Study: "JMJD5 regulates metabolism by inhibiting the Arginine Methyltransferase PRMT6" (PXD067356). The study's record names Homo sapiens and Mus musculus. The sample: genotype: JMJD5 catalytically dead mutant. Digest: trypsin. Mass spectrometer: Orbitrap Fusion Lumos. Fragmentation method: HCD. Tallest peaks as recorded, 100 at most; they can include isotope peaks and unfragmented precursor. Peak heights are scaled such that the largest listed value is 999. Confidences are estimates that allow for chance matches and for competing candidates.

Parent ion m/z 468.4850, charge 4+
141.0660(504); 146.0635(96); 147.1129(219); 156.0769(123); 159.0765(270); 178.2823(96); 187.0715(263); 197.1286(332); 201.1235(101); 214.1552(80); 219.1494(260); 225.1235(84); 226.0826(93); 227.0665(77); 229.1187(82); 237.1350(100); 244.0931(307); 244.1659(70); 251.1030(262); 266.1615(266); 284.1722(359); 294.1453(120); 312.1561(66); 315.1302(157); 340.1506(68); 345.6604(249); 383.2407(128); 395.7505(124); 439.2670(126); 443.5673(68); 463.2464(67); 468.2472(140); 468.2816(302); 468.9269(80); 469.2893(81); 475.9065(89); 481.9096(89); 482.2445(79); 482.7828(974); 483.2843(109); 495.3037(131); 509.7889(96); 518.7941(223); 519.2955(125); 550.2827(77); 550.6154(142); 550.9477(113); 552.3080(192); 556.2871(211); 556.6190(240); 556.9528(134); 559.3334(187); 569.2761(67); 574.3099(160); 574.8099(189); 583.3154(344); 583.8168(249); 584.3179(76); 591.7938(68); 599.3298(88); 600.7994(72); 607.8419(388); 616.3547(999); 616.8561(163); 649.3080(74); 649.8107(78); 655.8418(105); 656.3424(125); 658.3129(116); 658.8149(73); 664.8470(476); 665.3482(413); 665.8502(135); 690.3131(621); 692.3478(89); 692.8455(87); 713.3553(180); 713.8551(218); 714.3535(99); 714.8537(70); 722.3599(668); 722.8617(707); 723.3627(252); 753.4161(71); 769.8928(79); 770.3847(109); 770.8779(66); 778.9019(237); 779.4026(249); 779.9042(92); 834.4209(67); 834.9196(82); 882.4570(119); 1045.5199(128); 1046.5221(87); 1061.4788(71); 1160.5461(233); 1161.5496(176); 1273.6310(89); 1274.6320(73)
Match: ADQLDYENFRHVVHK - near certain
Formula: C83H123N25O25
Calculated mass: 1869.9122 Da
Explained intensity: 41%
Cleavages seen: 9 of 14
Fragment annotation: y1 = 147.11 | a2 = 159.08 | b2 = 187.07 | y2-H2O = 266.16 | y2 = 284.17 | b3 = 315.13 | y3 = 383.24 | y10+++ = 443.57 | y11+++ = 481.91 | y11+++ isotope = 482.24 | y8++ = 518.79 | y8++ isotope = 519.30 | y9-H2O++ = 574.31 | y9-H2O++ isotope = 574.81 | y9++ = 583.32 | y9++ isotope = 583.82 | y9++ 2nd isotope = 584.32 | y10-H2O++ = 655.84 | y10-H2O++ isotope = 656.34 | y10++ = 664.85 | y10++ isotope = 665.35 | y10++ 2nd isotope = 665.85 | y11-H2O++ = 713.36 | y11-H2O++ isotope = 713.86 | y11-H2O++ 2nd isotope = 714.35 | y11-H2O++ 3rd isotope = 714.85 | y11++ = 722.36 | y11++ isotope = 722.86 | y11++ 2nd isotope = 723.36 | y12-H2O++ = 769.89 | y12-NH3++ = 770.38 | y12++ = 778.90 | y12++ isotope = 779.40 | y12++ 2nd isotope = 779.90 | y13-NH3++ = 834.42 | y13-NH3++ isotope = 834.92